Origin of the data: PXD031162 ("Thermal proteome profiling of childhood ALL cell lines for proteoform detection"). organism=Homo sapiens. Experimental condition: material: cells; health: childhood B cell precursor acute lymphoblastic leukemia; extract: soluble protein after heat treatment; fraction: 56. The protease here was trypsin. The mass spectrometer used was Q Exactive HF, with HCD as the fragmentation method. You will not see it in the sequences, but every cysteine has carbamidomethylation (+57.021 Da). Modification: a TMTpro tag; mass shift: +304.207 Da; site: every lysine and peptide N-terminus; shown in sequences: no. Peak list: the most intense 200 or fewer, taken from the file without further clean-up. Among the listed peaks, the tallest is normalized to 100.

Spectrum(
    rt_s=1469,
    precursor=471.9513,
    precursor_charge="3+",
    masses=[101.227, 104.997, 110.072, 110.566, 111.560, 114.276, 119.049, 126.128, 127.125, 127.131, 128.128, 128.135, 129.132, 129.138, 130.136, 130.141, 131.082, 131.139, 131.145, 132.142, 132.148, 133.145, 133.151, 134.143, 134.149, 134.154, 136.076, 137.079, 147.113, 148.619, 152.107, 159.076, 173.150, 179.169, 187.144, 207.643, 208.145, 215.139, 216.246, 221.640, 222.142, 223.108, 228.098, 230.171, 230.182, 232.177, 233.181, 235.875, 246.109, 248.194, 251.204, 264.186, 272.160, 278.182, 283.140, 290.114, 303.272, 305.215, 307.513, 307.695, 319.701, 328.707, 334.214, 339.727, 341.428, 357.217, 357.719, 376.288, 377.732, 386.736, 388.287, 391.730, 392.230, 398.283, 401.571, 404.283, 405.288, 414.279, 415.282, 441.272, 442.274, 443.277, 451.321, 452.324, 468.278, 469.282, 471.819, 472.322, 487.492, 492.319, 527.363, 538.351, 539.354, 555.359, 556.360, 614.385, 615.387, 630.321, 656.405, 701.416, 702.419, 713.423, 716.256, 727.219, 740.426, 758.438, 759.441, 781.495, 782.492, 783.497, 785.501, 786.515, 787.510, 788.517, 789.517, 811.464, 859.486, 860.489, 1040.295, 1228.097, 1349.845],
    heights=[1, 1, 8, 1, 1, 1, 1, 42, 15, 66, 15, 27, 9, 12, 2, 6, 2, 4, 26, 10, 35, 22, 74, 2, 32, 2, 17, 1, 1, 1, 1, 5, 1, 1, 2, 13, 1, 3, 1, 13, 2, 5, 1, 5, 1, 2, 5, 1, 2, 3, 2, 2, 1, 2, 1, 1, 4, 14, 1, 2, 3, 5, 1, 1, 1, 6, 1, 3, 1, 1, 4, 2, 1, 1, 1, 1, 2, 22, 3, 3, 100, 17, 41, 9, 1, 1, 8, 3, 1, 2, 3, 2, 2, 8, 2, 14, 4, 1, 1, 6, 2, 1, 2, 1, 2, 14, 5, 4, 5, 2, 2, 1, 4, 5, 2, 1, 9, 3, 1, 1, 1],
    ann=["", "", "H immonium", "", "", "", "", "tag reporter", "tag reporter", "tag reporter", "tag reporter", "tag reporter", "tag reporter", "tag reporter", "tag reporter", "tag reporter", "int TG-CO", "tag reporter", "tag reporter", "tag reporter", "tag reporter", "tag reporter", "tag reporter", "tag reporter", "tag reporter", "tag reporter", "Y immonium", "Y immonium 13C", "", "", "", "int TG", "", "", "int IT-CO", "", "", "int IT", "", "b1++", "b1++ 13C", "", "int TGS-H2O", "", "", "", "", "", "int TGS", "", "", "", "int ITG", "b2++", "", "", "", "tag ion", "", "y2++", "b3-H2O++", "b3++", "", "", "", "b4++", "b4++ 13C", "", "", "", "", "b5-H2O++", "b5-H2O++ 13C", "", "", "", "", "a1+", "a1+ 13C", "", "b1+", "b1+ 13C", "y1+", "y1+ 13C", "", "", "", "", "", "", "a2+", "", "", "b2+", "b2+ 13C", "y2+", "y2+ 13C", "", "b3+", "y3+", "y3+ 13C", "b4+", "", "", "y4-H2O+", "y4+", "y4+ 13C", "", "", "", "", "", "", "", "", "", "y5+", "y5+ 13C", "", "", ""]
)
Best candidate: HITGSYK
Conf.: firm
PTMs: only the fixed ones
Chemical formula: C52[13C]14H106N12[15N]4O17
Error: +3.4 ppm
Matched intensity: 85%
Cleavages seen: 6 of 6
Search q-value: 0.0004
Source protein: Lysine--tRNA ligase (KARS1, Q15046)
Protein positions: 364-370
Organism: Homo sapiens
Measured neutral mass: 1412.832 Da
Residues whose order the peaks leave open: none